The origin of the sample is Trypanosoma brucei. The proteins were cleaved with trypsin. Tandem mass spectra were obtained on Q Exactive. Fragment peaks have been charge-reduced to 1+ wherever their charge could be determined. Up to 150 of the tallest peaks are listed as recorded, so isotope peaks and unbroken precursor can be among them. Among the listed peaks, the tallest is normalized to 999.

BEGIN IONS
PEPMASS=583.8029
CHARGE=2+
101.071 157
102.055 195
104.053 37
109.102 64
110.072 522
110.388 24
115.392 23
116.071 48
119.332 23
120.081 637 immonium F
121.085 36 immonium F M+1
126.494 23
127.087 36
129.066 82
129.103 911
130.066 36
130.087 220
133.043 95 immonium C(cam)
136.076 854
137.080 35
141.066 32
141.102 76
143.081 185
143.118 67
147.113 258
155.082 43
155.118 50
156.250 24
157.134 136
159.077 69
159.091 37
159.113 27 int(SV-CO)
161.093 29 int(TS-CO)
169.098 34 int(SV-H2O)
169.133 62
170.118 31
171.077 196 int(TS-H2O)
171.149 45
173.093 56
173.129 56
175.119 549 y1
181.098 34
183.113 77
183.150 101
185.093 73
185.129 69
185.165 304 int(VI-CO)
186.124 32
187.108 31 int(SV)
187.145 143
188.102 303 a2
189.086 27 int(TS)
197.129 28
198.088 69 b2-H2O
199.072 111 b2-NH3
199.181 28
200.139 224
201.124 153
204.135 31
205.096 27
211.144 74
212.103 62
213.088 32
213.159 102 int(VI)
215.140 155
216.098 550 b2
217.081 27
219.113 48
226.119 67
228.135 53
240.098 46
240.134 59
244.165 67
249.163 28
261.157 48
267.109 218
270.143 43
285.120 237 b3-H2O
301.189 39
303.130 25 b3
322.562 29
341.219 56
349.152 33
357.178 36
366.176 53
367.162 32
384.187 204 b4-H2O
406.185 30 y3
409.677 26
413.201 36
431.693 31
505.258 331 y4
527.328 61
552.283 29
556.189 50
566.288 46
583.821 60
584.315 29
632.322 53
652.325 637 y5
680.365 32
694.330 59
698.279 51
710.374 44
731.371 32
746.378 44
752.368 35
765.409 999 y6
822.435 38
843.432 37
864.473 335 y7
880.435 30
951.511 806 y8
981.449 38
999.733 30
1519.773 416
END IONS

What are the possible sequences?
NTSVIFVC[+57.0215]AR (confident)